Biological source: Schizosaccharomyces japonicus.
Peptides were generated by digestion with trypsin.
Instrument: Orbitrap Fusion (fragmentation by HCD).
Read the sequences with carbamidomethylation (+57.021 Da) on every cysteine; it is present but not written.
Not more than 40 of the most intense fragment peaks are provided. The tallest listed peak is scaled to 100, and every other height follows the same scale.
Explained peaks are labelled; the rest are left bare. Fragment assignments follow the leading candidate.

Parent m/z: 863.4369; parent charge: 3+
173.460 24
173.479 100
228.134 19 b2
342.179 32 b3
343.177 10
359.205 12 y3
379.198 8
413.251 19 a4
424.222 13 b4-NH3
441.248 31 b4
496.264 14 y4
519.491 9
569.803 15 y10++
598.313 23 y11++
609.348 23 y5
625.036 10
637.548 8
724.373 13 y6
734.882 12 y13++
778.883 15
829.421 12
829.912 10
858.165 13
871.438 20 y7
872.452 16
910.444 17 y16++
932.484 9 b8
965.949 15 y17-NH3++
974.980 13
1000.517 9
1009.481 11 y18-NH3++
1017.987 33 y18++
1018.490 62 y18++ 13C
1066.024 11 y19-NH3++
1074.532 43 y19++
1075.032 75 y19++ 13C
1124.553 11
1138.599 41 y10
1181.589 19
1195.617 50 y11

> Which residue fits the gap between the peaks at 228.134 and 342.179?
The spacing of 114.045 matches asparagine (N), whose residue mass is 114.043.

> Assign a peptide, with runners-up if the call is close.
LNNVLSQYTSCIGPGLFDIHSPR (0.99)

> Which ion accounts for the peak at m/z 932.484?
Peak m/z 932.484 -> b8: the first 8 residues (LNNVLSQY), charge 1+.